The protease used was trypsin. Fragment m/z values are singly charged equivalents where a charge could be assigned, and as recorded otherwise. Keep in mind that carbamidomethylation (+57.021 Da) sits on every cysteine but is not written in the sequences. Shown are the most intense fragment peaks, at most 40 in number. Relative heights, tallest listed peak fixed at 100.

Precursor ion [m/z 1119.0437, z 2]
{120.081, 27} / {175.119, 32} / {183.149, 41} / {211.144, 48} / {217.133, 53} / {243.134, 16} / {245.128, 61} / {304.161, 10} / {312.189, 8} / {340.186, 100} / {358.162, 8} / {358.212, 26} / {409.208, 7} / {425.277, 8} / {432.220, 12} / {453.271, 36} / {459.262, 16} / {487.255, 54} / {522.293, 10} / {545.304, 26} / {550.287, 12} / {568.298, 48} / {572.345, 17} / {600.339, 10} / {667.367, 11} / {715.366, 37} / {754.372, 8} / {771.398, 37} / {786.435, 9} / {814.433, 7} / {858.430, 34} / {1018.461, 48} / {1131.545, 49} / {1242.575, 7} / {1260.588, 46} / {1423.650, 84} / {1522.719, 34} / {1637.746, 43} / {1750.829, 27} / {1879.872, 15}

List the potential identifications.
FPLELDVYELCSPELQER (firm)

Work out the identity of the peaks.
340.186 PLE internal, 1423.650 y11, 245.128 b2, 487.255 b4, 217.133 a2, 1131.545 y9, 1018.461 y8, 568.298 PLELD internal, 211.144 PL internal, 1260.588 y10, 1637.746 y13, 183.149 PL-CO internal, 771.398 y6, 715.366 b6, 453.271 PLEL internal, 1522.719 y12, 858.430 y7, 175.119 y1, 120.081 Imm-F, 1750.829 y14, 358.212 b3, 545.304 y4, 572.345 a5, 459.262 a4, 243.134 LE internal, 1879.872 y15, 432.220 y3, 667.367 PLELDV internal, 304.161 y2, 600.339 b5, 786.435 a7, 754.372 y6-NH3, 358.162 ELD internal, 1242.575 y10-H2O, 814.433 b7

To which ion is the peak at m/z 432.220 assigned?
That's y3 at m/z 432.220, in other words the last 3 residues (QER), charge 1+.

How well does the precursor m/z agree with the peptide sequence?
The m/z should be 1119.0434 in theory, so the error is +0.3 ppm.